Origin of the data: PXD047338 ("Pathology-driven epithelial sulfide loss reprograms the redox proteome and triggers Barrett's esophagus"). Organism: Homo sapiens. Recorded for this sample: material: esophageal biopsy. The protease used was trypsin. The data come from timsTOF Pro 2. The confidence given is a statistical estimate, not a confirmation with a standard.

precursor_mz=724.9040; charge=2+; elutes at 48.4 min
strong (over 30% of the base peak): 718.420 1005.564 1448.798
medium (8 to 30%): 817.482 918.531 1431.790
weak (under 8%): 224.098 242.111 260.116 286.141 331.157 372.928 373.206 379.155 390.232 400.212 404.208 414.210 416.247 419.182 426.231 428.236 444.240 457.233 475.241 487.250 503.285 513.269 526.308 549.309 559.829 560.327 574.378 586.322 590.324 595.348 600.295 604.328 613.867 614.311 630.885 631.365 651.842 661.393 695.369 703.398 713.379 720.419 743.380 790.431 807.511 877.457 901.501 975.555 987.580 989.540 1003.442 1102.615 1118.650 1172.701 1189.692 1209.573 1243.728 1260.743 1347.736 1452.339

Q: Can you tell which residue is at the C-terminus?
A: Residue: lysine (K).

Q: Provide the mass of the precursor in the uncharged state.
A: Applying (m/z − 1.00728) × 2 yields 1447.793 Da.

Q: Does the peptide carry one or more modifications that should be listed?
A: No modifications to list.

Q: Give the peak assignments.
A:
574.378,y5
661.393,y6
718.420,y7
817.482,y8
918.531,y9
1005.564,y10
503.285,y10++
1118.650,y11
559.829,y11++
1189.692,y12
595.348,y12++
1260.743,y13
1347.736,y14
331.157,b4
444.240,b5
651.842,b14++
901.501,y9-NH3
242.111,b3-H2O
426.231,b5-H2O
513.269,b6-H2O
614.311,b7-H2O
713.379,b8-H2O
416.247,a5
1448.798,p
373.206,internal ALST

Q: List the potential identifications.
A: TSAALSTVGSAISRK (prob. 99%)

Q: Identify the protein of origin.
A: Tumor protein D54 (TPD52L2, O43399), residues 140 to 154.